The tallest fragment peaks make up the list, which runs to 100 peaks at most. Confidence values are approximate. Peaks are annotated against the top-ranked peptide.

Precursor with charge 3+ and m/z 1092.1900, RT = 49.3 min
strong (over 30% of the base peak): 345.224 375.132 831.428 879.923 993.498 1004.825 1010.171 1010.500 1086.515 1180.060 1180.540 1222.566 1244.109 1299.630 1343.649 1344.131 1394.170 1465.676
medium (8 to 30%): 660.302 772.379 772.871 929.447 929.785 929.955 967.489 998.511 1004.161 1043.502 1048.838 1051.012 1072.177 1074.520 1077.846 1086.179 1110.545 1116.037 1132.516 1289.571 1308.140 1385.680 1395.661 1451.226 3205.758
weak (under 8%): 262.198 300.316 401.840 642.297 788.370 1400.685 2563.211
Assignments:
345.224	y3
375.132	b3
642.297	b6-H2O
660.302	b6
772.379	y14++
788.370	b7
831.428	y8
879.923	y17++
929.447	y18++
929.955	y18++ isotope
967.489	y27+++
993.498	y19++
1010.171	y28+++
1010.500	y28+++ isotope
1051.012	y20++
1074.520	y10
1086.179	precursor-H2O+++
1086.515	precursor-NH3+++
1180.060	y22++
1222.566	b22++
1244.109	y23++
1289.571	b11
1299.630	y24-NH3++
1308.140	y24++
1343.649	y25++
1385.680	y26-NH3++
1394.170	y26++
1465.676	b27++
Best match: MDQITAQKEEDKVGGTPSREQDAAQTDGLR - good, 90%
Mods: none
Cleavages seen: 15 of 29
Organism: Homo sapiens
Measured neutral mass: 3273.548 Da

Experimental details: This one is from Homo sapiens. The sample: material: saphenous vein tissue; clinical group: normal saphenous vein; extract: 4 M guanidine hydrochloride extract. The proteins underwent trypsin digestion. How were the ions fragmented? By HCD.